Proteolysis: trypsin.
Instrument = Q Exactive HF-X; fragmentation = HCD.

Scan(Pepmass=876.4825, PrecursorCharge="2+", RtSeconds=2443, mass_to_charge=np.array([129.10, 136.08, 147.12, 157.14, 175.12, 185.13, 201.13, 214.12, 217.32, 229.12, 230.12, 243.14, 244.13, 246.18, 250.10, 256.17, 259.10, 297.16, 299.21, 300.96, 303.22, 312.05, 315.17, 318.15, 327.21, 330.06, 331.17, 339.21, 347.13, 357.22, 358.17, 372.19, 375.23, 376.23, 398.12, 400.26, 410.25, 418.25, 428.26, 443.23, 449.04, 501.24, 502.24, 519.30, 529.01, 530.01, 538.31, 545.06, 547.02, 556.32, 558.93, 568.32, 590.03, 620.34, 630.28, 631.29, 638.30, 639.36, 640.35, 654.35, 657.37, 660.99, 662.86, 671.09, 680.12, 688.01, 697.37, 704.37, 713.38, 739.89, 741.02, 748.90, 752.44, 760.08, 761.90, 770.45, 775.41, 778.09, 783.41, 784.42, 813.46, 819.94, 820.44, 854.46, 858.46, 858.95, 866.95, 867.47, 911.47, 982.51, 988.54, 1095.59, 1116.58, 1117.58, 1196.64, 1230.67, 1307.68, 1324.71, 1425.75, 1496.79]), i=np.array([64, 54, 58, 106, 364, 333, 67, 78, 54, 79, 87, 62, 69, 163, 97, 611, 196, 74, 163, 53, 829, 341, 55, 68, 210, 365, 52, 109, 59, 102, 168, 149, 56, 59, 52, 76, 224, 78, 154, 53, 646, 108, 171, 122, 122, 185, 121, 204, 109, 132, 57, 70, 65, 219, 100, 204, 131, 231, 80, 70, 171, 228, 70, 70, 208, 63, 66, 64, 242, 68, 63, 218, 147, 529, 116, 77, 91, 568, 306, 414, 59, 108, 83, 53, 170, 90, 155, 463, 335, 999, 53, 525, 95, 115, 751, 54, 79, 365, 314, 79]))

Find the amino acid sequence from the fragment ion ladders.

The precursor is at m/z 876.4825, its charge is 2+, and its neutral mass is 1750.950 Da.

Beginning at water plus a proton (19.018), read the y ions from the C-terminus:
y1 175.12: +156.10 = R
y2 303.22: +128.10 = K
y3 418.25: +115.03 = D
y4 519.30: +101.05 = T
y5 620.34: +101.04 = T
y6 783.41: +163.07 = Y
y7 911.47: +128.06 = Q
y8 982.51: +71.04 = A
y9 1095.59: +113.08 = L/I
y10 1196.64: +101.05 = T
y11 1324.71: +128.07 = Q
y12 1425.75: +101.04 = T
y13 1496.79: +71.04 = A
The last y ion falls 255.17 short of MH+, which corresponds to a gap that may be R + V (this step gives no order)

Reading the b ions from the N-terminus, with a proton (1.007) as the start:
b2 185.13: +184.12 = a gap that may be A + L/I (this step gives no order)
b3 256.17: +71.04 = A
b4 327.21: +71.04 = A
b5 428.26: +101.05 = T
b6 556.32: +128.06 = Q
b7 657.37: +101.05 = T
b8 770.45: +113.08 = L/I

These steps get as far as [184.12 Da]AATQTLAQYTTDKR, leaving the gaps open. L = Leu or Ile.

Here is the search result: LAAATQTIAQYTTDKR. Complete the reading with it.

184.12 Da is LA, whose residues add up to 184.121.
Its calculated mass is 1750.921 Da, and the precursor gives 1750.950.

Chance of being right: 99%
Fragment assignments: 175.12 y1 +R; 303.22 y2 +K; 418.25 y3 +D; 519.30 y4 +T; 620.34 y5 +T; 783.41 y6 +Y; 911.47 y7 +Q; 982.51 y8 +A; 1095.59 y9 +I; 1196.64 y10 +T; 1324.71 y11 +Q; 662.86 y11++; 1425.75 y12 +T; 713.38 y12++; 1496.79 y13 +A; 748.90 y13++; 784.42 y14++ +A; 819.94 y15++ +A; 185.13 b2 +LA; 256.17 b3 +A; 327.21 b4 +A; 428.26 b5 +T; 556.32 b6 +Q; 657.37 b7 +T; 770.45 b8 +I; 1307.68 y11-NH3; 654.35 y11-NH3++; 704.37 y12-H2O++; 739.89 y13-H2O++; 775.41 y14-H2O++; 410.25 b5-H2O; 538.31 b6-H2O; 639.36 b7-H2O; 752.44 b8-H2O; 157.14 a2; 299.21 a4; 400.26 a5; 867.47 precursor-H2O++; 214.12 int. AAA; 230.12 int. TQ; 244.13 int. DK; 315.17 int. AAAT; 331.17 int. TQT; 372.19 int. AATQ; 136.08 Y immonium